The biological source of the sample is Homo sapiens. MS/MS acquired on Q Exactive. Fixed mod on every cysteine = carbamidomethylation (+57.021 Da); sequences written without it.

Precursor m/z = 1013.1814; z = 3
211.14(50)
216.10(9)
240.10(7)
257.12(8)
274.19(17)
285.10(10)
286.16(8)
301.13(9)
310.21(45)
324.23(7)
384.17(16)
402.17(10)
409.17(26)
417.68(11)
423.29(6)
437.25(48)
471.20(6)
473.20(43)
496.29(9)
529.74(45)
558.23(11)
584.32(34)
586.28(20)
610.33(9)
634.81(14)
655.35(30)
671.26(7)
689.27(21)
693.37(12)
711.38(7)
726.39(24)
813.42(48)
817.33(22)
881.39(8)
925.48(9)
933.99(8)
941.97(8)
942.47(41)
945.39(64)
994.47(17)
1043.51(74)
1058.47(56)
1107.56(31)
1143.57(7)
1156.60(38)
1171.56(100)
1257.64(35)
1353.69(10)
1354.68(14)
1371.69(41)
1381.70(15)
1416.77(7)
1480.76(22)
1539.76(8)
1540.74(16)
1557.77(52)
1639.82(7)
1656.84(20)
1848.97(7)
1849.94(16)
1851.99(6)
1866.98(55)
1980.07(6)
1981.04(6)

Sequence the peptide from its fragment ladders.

Neutral mass 3036.522 Da (precursor m/z 1013.1814, 3+).

y ladder from the C-terminus, baseline water + proton = 19.018:
y2 274.19: +255.17 = perhaps R + V (order unknown)
y3 437.25: +163.06 = Y
y4 584.32: +147.07 = F
y5 655.35: +71.03 = A
y6 726.39: +71.04 = A
y7 813.42: +87.03 = S
y8 942.47: +129.05 = E
y9 1043.51: +101.04 = T
y10 1156.60: +113.09 = L/I
y11 1257.64: +101.04 = T
y12 1371.69: +114.05 = N
y13 1557.77: +186.08 = W
y14 1656.84: +99.07 = V
y16 1866.98: +210.14 = perhaps L/I + P (order unknown)
y17 1980.07: +113.09 = L/I
MH+ - last y ion: 1057.46 = unidentified residues

The b series goes from the N-terminus, and its starting value is a proton (1.007):
b2 285.10: +284.09 = perhaps H + M(+15.99) (order unknown)
b3 384.17: +99.07 = V
b4 471.20: +87.03 = S
b5 558.23: +87.03 = S
b6 689.27: +131.04 = M
b7 817.33: +128.06 = Q
b8 945.39: +128.06 = Q
b9 1058.47: +113.08 = L/I
b10 1171.56: +113.09 = L/I
b12 1381.70: +210.14 = perhaps L/I + P (order unknown)
b13 1480.76: +99.06 = V

From these steps alone: [284.09]VSSMQQLL[210.14]VWNTLTESAAFY[255.17]. Read L as L or I.

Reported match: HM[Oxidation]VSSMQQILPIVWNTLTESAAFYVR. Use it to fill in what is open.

The gap of 284.09 is HM[Oxidation], calculated 284.094.
The gap of 210.14 is PI, calculated 210.137.
The gap of 255.17 is VR, calculated 255.170.
Total: 3036.520 Da calculated, 3036.522 Da from the precursor.

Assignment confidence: near certain, 98%
Explained peaks:
1171.56  b10
1043.51  y9
945.39  b8
1058.47  b9
1866.98  y16
1557.77  y13
211.14  internal LP
813.42  y7
437.25  y3
310.21  internal PIV
529.74  b9++
473.20  b8++
942.47  y8
1371.69  y12
1156.60  y10
1257.64  y11
584.32  y4
1107.56  b10-CH4SO
655.35  y5
409.17  b7++
726.39  y6
1480.76  b13
817.33  b7
689.27  b6
586.28  b10++
1656.84  y14
274.19  y2
994.47  b9-CH4SO
1540.74  y13-NH3
1849.94  y16-NH3
384.17  b3
1381.70  b12
1354.68  y12-H2O M+1
634.81  b11++
558.23  b5
1353.69  y12-H2O
285.10  b2
402.17  internal WNT
301.13  internal WN
610.33  internal PIVWN
496.29  internal PIVW
216.10  internal NT
257.12  internal QQ
881.39  b8-CH4SO
933.99  y16++
286.16  internal VW
1539.76  y13-H2O
671.26  b6-H2O
1848.97  y16-H2O
1143.57  a10
324.23  internal ILP
1416.77  b13-CH4SO
1639.82  y14-NH3
711.38  internal PIVWNT
423.29  internal LPIV
1980.07  y17
1981.04  y17 M+1
471.20  b4